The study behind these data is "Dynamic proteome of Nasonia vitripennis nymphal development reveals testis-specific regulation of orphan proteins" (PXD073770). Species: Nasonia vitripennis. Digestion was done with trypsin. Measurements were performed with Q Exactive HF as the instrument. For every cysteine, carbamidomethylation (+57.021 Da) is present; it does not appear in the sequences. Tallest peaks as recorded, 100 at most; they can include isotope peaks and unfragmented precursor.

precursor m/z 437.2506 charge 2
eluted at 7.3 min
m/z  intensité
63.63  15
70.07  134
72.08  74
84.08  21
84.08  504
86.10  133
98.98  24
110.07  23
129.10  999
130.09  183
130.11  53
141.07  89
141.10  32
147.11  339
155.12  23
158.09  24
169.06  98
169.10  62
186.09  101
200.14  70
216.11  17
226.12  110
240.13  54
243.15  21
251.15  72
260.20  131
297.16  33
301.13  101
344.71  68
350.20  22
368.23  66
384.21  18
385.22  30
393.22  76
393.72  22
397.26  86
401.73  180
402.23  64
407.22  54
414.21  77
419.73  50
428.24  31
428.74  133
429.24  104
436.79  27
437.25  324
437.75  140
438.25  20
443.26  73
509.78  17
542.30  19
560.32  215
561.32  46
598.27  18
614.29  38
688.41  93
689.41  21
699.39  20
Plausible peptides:
* ANKYHIK (near certain, 99%)
Monoisotopic mass: 872.4868 Da
Mass error: -0.2 ppm
Matched intensity: 80%
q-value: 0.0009
Protein: Large ribosomal subunit protein uL23 N-terminal domain-containing protein (100119686, A0A7M7M2D1)
Taxon: Nasonia vitripennis
Residues the ladder does not order: none
Peak assignments: 129.10 -> y1-H2O+, 84.08 -> K-NH3 immonium, 147.11 -> y1+, 437.25 -> p++, 560.32 -> y4+, 130.09 -> y1-NH3+, 401.73 -> y6++, 437.75 -> p++ iso1, 86.10 -> L/I immonium, 428.74 -> p-NH3++, 260.20 -> y2+, 429.24 -> p-NH3++ iso1, 301.13 -> int(YH), 186.09 -> b2+, 169.06 -> b2-NH3+, 688.41 -> y5+, 397.26 -> y3+, 414.21 -> int(YHI), 393.22 -> y6-NH3++, 251.15 -> int(HI), 344.71 -> y5++, 402.23 -> y6++ iso1, 130.11 -> y1-H2O+ iso1, 561.32 -> y4+ iso1, 297.16 -> b3-NH3+, 428.24 -> p-H2O++, 158.09 -> a2+, 110.07 -> H immonium, 393.72 -> y6-NH3++ iso1, 243.15 -> int(NK), 689.41 -> y5+ iso1, 438.25 -> p++ iso2, 542.30 -> y4-H2O+